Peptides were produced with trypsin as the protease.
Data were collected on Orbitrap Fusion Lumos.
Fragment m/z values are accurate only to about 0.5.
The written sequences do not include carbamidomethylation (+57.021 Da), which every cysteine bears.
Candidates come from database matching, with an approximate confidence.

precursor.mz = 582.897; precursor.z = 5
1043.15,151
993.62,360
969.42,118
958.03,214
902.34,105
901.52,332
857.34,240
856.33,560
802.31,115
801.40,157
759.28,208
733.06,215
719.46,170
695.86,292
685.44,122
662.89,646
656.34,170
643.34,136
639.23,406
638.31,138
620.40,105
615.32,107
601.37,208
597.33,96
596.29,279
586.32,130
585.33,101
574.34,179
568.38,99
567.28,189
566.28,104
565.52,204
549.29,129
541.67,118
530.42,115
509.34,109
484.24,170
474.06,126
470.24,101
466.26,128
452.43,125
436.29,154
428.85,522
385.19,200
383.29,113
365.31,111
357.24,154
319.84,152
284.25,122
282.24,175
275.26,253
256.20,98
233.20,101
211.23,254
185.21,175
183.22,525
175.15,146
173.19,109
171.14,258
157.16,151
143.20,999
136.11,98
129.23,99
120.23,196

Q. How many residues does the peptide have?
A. The peptide is 26 residues long.

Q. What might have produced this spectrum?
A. GIPIATTTAVALAEHHDKDLPYCFNR [very high]

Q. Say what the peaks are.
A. {"120.23": "imm F", "136.11": "imm Y", "143.20": "a2", "157.16": "y1-H2O", "171.14": "b2", "175.15": "y1", "428.85": "y6(2+)", "436.29": "y3", "452.43": "b5", "596.29": "y4", "597.33": "y4 13C", "639.23": "y15(3+)", "662.89": "y16(3+)", "733.06": "y11(2+)", "759.28": "y5", "801.40": "y12(2+)", "856.33": "y6", "857.34": "y6 13C", "901.52": "y14(2+)", "958.03": "y15(2+)", "969.42": "y7", "993.62": "y16(2+)", "1043.15": "y17(2+)"}